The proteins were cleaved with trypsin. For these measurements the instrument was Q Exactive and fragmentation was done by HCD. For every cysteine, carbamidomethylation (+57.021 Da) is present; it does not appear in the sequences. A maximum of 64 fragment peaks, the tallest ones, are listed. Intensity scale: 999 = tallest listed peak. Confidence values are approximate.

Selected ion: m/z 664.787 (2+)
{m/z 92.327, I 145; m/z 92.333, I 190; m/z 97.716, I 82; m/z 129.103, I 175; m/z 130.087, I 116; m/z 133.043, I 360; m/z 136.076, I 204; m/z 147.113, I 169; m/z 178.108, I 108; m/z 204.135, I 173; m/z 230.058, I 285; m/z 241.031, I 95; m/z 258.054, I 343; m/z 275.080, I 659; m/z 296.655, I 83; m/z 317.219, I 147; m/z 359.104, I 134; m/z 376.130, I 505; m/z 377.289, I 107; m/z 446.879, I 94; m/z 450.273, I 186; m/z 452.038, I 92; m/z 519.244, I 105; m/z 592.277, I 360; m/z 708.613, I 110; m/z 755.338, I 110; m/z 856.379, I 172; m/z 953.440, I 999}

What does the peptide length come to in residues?
The peptide has 11 residues.

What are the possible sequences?
1. CNTPTYCDLGK (secure, 99%)

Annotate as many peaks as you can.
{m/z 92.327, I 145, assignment ?; m/z 92.333, I 190, assignment ?; m/z 97.716, I 82, assignment ?; m/z 129.103, I 175, assignment y1-H2O; m/z 130.087, I 116, assignment y1-NH3; m/z 133.043, I 360, assignment a1; m/z 136.076, I 204, assignment Imm-Y; m/z 147.113, I 169, assignment y1; m/z 178.108, I 108, assignment ?; m/z 204.135, I 173, assignment y2; m/z 230.058, I 285, assignment ?; m/z 241.031, I 95, assignment ?; m/z 258.054, I 343, assignment b2-NH3; m/z 275.080, I 659, assignment b2; m/z 296.655, I 83, assignment ?; m/z 317.219, I 147, assignment y3; m/z 359.104, I 134, assignment b3-NH3; m/z 376.130, I 505, assignment b3; m/z 377.289, I 107, assignment ?; m/z 446.879, I 94, assignment ?; m/z 450.273, I 186, assignment ?; m/z 452.038, I 92, assignment ?; m/z 519.244, I 105, assignment ?; m/z 592.277, I 360, assignment y5; m/z 708.613, I 110, assignment ?; m/z 755.338, I 110, assignment y6; m/z 856.379, I 172, assignment ?; m/z 953.440, I 999, assignment y8}

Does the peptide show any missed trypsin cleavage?
No.

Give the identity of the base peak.
The ion y8 accounts for m/z 953.440: the last 8 residues (PTYCDLGK), charge 1+.

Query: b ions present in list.
b2 and b3.